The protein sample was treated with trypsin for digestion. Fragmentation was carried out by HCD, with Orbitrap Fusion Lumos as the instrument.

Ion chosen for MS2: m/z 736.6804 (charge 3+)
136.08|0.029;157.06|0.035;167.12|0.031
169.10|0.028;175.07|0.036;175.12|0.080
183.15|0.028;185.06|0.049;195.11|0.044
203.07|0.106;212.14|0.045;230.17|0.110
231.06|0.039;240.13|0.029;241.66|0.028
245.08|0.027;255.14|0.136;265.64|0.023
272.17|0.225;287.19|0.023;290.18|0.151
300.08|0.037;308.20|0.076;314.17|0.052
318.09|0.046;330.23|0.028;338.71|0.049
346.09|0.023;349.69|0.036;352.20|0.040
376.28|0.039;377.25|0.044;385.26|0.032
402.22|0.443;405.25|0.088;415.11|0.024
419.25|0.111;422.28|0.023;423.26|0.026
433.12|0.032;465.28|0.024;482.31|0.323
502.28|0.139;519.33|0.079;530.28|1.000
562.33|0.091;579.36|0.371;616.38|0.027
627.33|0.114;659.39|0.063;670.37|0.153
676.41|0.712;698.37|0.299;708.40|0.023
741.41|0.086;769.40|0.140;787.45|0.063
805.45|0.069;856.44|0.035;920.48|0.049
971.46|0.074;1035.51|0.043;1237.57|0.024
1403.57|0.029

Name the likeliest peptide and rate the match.
(+229.16)-GDQPAASDSDDDEPPPLPR, probability 0.99

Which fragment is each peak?
175.12 y1, 272.17 y2, 385.26 y3, 482.31 y4, 241.66 y4^2, 579.36 y5, 290.18 y5^2, 676.41 y6, 338.71 y6^2, 805.45 y7, 920.48 y8, 1035.51 y9, 1237.57 y11, 287.19 b1, 402.22 b2, 530.28 b3, 627.33 b4, 698.37 b5, 769.40 b6, 856.44 b7, 971.46 b8, 1403.57 b12, 255.14 y2-17, 465.28 y4-17, 562.33 y5-17, 659.39 y6-17, 787.45 y7-18, 502.28 a3, 670.37 a5, 741.41 a6, 167.12 PP-28 internal, 169.10 PA internal, 175.07 SD-28 internal, 185.06 SD-18 internal, 195.11 PP internal, 203.07 SD internal, 231.06 DD internal, 240.13 PAA internal, 245.08 DE internal, 300.08 DSD-18 internal, 308.20 PPL internal, 318.09 DSD internal, 346.09 DDD internal, 405.25 PPPL internal, 433.12 DSDD internal, 230.17 tag ion

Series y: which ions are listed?
y1, y2, y3, y4, y5, y6, y7, y8, y9 and y11.

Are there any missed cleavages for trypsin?
It has none.

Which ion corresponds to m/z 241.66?
At m/z 241.66: y4^2, corresponding to the last 4 residues (PLPR), charge 2+.